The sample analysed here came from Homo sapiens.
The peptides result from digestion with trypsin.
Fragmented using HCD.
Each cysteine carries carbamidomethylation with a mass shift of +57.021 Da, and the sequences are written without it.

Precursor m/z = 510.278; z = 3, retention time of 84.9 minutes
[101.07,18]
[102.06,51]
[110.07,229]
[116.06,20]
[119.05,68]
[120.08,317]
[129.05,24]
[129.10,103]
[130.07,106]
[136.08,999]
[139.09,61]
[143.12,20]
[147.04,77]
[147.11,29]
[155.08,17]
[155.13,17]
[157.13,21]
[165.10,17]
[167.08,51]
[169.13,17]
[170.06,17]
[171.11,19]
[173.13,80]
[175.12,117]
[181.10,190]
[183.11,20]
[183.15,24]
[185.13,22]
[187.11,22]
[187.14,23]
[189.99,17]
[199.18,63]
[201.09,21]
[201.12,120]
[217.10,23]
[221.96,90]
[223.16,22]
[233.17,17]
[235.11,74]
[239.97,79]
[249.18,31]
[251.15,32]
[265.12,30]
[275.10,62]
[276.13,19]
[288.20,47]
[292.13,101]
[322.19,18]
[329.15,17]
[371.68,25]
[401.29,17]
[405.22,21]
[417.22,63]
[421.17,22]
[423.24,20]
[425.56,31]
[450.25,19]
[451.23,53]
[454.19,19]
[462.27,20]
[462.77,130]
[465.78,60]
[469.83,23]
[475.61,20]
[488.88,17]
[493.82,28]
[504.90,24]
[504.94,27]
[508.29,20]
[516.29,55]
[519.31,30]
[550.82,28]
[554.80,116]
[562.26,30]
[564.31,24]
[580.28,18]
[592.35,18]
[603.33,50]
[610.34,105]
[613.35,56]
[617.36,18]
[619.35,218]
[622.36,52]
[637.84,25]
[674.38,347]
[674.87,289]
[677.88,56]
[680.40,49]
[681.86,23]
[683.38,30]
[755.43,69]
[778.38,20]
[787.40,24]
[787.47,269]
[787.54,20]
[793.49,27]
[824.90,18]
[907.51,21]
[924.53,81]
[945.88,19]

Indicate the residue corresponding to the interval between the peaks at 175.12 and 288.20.
The gap equals 113.08 and corresponds to leucine or isoleucine (L/I), which has a residue mass of 113.08.

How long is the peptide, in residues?
Residue count: 13.

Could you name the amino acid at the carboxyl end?
Arginine, i.e. R.

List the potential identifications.
YQEALHLGSQ(deam)LLR
Match confidence: 99%

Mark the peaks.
[(175.12, "y1"), (288.20, "y2"), (401.29, "y3"), (617.36, "y5"), (674.38, "y6"), (787.47, "y7"), (924.53, "y8"), (462.77, "y8++"), (519.31, "y9++"), (619.35, "y11++"), (683.38, "y12++"), (292.13, "b2"), (421.17, "b3"), (371.68, "b6++"), (610.34, "y11-H2O++"), (674.87, "y12-NH3++"), (275.10, "b2-NH3"), (143.12, "internal LG-CO"), (157.13, "internal AL-CO"), (171.11, "internal LG"), (185.13, "internal AL"), (201.09, "internal EA"), (223.16, "internal LH-CO"), (251.15, "internal LH"), (322.19, "internal ALH"), (329.15, "internal QEA"), (451.23, "internal EALH"), (101.07, "Q immonium"), (102.06, "E immonium"), (110.07, "H immonium"), (136.08, "Y immonium")]

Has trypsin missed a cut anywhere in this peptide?
Count: 0.

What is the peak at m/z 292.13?
m/z: 292.13 | Ion: b2 | Description: the first 2 residues (YQ), charge 1+

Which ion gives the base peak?
The ion observed at m/z 136.08 is Y immonium. It represents the immonium ion of tyrosine.

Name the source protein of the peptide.
26S proteasome non-ATPase regulatory subunit 11 (PSMD11, O00231), residues 143 to 155.